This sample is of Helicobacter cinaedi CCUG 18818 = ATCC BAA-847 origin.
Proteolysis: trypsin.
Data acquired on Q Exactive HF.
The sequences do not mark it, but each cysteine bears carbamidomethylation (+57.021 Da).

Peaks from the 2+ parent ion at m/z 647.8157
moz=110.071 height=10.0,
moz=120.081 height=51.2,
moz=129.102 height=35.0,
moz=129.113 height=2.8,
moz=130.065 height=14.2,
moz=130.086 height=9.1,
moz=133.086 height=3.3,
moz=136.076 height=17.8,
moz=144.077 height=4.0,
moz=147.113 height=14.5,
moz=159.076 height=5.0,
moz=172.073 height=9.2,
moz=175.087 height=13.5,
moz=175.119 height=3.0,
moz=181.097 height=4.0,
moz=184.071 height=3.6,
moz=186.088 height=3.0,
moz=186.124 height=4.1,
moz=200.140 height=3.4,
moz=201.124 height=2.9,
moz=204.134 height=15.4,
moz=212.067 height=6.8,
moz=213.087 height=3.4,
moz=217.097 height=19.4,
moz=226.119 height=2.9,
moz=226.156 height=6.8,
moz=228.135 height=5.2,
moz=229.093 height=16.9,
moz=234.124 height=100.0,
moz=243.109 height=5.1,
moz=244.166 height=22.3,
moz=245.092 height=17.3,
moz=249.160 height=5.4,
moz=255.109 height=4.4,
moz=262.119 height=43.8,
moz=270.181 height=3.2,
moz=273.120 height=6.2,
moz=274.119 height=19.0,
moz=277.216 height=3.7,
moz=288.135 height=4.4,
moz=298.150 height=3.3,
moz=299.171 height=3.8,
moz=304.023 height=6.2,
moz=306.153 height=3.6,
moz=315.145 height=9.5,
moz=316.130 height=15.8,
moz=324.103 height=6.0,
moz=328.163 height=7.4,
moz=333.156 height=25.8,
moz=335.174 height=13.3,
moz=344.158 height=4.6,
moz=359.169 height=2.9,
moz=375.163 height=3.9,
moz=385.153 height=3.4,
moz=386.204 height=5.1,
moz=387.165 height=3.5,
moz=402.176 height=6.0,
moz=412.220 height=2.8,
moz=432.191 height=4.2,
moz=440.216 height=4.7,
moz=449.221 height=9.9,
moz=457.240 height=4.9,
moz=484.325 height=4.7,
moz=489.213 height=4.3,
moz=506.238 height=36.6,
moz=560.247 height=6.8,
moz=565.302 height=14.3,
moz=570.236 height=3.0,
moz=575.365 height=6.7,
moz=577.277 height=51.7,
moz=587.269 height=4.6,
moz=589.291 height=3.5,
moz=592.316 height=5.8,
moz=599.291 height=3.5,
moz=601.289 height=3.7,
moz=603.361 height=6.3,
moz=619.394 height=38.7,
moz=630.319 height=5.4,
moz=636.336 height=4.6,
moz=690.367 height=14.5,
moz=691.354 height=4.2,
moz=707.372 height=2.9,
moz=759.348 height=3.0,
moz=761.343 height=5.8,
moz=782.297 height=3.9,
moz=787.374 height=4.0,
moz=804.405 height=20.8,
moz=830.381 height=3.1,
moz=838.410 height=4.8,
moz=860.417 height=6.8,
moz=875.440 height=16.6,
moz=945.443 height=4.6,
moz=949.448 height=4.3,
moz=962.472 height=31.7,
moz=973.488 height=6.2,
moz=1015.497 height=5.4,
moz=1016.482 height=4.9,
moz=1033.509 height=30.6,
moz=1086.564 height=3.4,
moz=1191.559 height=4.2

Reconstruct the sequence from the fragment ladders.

Converting the precursor at m/z 647.8157 (2+) to neutral mass gives 1293.617 Da.

y series read C-terminus first; origin at water plus a proton (19.018):
y1 147.113: +128.095 = K
y2 204.134: +57.021 = G
y3 335.174: +131.040 = M
y4 449.221: +114.047 = N
y5 506.238: +57.017 = G
y6 577.277: +71.039 = A
y7 690.367: +113.090 = L/I
y8 804.405: +114.038 = N
y9 875.440: +71.035 = A
y10 962.472: +87.032 = S
y11 1033.509: +71.037 = A
Delta (MH+ - last y): 261.12 = a gap that may be F + N (this step gives no order)

b series, N-terminal end first, starting from the mass of a proton (1.007):
b2 262.119: +261.112 = a gap that may be F + N (this step gives no order)
b3 333.156: +71.037 = A

The steps fix [gap 261.112]ASANLAGNMGK, where a mass stands for residues that they leave open. L = Leu or Ile.

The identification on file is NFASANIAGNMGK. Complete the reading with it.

Gap 261.112 -> NF (261.111)
Peptide mass: 1293.614 Da (calculated).

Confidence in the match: 0.99
Peak assignments: 234.124 = a2, 577.277 = y6, 120.081 = F immonium, 262.119 = b2, 506.238 = y5, 129.102 = y1-H2O, 962.472 = y10, 1033.509 = y11, 333.156 = b3, 804.405 = y8, 245.092 = b2-NH3, 875.440 = y9, 316.130 = b3-NH3, 204.134 = y2, 690.367 = y7, 147.113 = y1, 335.174 = y3, 449.221 = y4, 315.145 = b3-H2O, 172.073 = internal GN, 130.086 = y1-NH3, 560.247 = y6-NH3, 273.120 = internal SAN, 402.176 = b4-H2O, 1015.497 = y11-H2O, 228.135 = internal NI, 386.204 = internal SANI, 243.109 = internal AGN, 159.076 = internal AS, 1016.482 = y11-NH3, 945.443 = y10-NH3, 344.158 = internal ASAN, 255.109 = internal SAN-H2O, 489.213 = y5-NH3, 432.191 = y4-NH3, 186.124 = y2-H2O, 144.077 = internal GN-CO, 787.374 = y8-NH3, 299.171 = internal ANI, 200.140 = internal NI-CO, 186.088 = internal AN